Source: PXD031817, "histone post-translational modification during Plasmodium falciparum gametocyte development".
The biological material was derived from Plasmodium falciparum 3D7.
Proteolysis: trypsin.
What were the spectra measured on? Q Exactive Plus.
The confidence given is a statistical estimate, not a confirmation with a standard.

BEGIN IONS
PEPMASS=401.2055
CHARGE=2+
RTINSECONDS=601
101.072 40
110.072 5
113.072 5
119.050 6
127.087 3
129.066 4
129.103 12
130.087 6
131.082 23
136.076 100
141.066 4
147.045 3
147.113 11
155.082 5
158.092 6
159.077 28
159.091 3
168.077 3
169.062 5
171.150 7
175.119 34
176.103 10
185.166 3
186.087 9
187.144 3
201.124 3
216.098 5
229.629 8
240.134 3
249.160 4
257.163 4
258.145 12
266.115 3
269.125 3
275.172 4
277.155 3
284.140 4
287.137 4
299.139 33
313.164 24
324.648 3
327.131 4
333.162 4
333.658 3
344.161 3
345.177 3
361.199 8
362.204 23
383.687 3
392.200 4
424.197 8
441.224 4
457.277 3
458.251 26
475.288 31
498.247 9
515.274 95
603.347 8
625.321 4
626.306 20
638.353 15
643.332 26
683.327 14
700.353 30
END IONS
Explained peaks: 175.12 y1 +R, 361.20 y2 +W, 458.25 y3 +P, 515.27 y4 +G, 643.33 y5 +Q, 700.35 y6 +G, 159.08 b2 +TG, 287.14 b3 +Q, 344.16 b4 +G, 158.09 y1-NH3, 441.22 y3-NH3, 498.25 y4-NH3, 626.31 y5-NH3, 683.33 y6-NH3, 141.07 b2-H2O, 269.13 b3-H2O, 327.13 b4-NH3, 131.08 a2, 392.20 p-H2O(2+), 127.09 internal GP-CO, 155.08 internal GP, 186.09 internal GQ, 284.14 internal PW, 101.07 Q immonium, 159.09 W immonium
Sequence: TGQGPWR (0.99)
Elemental formula: C35H52N12O10
Theoretical neutral mass: 800.3929 Da
Matched intensity: 51%
Backbone bonds with an ion: 6 of 6
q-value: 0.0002
From protein: Glideosome-associated protein 40, putative (PF3D7_0515700, Q8I3V1)
Location: 273-279
Organism: Plasmodium falciparum
Residues whose order the peaks leave open: none